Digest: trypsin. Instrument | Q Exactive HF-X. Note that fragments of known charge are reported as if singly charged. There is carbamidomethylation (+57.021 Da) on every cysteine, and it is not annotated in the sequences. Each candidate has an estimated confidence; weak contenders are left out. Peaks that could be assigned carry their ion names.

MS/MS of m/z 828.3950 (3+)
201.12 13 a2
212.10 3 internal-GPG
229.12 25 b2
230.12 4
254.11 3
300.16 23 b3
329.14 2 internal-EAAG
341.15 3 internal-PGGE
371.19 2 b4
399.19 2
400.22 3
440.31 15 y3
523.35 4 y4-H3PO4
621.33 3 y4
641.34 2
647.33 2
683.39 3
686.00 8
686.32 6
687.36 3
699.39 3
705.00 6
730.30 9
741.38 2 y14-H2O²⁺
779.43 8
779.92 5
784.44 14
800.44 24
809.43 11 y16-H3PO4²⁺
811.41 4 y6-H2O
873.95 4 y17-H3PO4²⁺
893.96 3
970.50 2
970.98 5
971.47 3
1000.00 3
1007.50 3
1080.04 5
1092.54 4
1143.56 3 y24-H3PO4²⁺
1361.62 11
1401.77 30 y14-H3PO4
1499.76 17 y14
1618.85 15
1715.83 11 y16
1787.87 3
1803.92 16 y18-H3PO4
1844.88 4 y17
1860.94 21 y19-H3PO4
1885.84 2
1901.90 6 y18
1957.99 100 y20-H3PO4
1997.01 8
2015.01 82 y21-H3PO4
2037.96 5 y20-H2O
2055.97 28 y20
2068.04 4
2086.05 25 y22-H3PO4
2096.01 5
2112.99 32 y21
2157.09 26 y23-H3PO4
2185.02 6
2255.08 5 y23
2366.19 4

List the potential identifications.
VEAAGPGGESEPTGSGGTLAHT[Phospho]PR[Label:13C(6)]R[Label:13C(6)] - 98%

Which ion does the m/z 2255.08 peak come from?
The identity of the m/z 2255.08 peak is y23: the last 23 residues (AAGPGGESEPTGSGGTLAHTPRR), charge 1+.

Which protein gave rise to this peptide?
Histone-lysine N-methyltransferase 2B (KMT2B, Q9UMN6), residues 927 to 951.